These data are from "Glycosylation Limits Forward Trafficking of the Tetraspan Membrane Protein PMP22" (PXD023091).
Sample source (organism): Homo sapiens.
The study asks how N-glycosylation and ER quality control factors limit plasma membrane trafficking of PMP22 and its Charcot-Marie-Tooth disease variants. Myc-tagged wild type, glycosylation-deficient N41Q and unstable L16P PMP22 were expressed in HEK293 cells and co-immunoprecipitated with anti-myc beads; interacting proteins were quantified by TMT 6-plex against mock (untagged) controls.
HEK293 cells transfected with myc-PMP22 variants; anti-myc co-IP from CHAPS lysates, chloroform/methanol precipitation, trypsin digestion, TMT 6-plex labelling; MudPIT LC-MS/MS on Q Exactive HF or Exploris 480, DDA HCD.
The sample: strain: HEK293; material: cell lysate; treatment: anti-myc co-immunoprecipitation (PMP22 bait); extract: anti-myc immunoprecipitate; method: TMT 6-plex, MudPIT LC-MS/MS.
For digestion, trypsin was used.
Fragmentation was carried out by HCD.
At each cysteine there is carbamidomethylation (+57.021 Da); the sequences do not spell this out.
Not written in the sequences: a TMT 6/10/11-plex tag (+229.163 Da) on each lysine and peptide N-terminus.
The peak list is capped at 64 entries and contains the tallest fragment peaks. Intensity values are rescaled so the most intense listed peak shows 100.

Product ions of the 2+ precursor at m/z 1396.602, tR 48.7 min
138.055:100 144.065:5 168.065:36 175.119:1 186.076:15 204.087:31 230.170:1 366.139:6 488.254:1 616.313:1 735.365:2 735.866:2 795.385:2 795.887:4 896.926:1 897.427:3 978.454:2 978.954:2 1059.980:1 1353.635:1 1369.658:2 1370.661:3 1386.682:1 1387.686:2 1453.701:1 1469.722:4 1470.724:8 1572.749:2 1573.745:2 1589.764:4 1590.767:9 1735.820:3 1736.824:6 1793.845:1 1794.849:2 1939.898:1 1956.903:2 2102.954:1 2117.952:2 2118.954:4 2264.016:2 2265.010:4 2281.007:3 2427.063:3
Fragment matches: ox HexNAc fragment (138.055), ox HexNAc fragment (144.065), ox HexNAc-2H2O (168.065), y1 (175.119), ox HexNAc-H2O (186.076), ox HexNAc (204.087), whole tag (230.170), ox HexHexNAc (366.139), b2 (488.254), b3 (616.313), Y1^2 (795.385), Y1^2 iso1 (795.887), Y2^2 (896.926), Y2^2 iso1 (897.427), Y0 (1386.682), Y0 iso1 (1387.686), Y1 (1589.764), Y1 iso1 (1590.767), Y1+Fuc (1735.820), Y1+Fuc iso1 (1736.824)
Rank 1: EEQFN[Glycan:HexNAc3Hex4Fuc1]STFR selected as M+2, probability 0.90
Chemical formula: C112[13C]4H181N18[15N]O59; Theoretical neutral mass: 2789.1852 Da; Intensity explained: 80%; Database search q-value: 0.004; Organism: Homo sapiens; Residues the ladder does not order: E1-E2, F4-F8